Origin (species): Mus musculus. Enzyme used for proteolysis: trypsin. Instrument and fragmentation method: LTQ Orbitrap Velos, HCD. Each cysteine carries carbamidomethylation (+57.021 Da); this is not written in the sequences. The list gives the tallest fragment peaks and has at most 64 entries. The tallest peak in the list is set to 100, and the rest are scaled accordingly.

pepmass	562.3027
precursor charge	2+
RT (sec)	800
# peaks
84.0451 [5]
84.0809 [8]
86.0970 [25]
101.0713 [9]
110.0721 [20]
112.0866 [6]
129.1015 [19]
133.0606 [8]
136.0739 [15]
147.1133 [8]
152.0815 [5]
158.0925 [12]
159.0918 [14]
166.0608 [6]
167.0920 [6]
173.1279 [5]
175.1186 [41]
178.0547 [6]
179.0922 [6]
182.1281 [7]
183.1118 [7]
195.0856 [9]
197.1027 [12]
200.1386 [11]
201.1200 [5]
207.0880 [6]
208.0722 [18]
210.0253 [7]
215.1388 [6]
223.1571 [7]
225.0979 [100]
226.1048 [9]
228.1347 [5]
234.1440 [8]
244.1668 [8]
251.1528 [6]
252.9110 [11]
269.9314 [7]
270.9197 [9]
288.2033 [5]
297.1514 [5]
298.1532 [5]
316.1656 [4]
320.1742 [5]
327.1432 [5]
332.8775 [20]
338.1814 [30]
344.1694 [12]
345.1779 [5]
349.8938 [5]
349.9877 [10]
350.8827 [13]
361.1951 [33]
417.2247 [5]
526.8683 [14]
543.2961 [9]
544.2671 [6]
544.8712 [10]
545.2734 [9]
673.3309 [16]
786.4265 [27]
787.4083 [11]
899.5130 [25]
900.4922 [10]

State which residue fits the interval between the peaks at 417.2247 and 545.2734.
A difference of 128.0487 is observed; it matches glutamine (Q), residue mass 128.0586.

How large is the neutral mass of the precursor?
First m/z − 1.00728, then × 2: 1122.591 Da.

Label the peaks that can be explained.
175.1186 is y1 +R; 417.2247 is y3 +NQ; 545.2734 is y4 +Q; 673.3309 is y5 +Q; 786.4265 is y6 +L; 899.5130 is y7 +L; 225.0979 is b2 +SH; 338.1814 is b3 +L; 158.0925 is y1-NH3; 207.0880 is b2-H2O; 320.1742 is b3-H2O; 345.1779 is b6-H2O++; 197.1027 is a2; 223.1571 is int HL-CO; 251.1528 is int HL; 84.0451 is imm Q-NH3; 86.0970 is imm L/I; 101.0713 is imm Q; 110.0721 is imm H; 112.0866 is imm R-NH3; 226.1048 is b2 iso1

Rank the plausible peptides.
SHLLQQNQR
Confidence in the match: confident, 99%
Next best: -

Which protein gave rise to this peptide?
Hamartin (Tsc1, Q9EP53), residues 890 to 898.

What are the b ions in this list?
b2 and b3.

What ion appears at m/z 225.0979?
m/z 225.0979 is b2: the first 2 residues (SH), charge 1+.

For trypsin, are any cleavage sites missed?
It has none.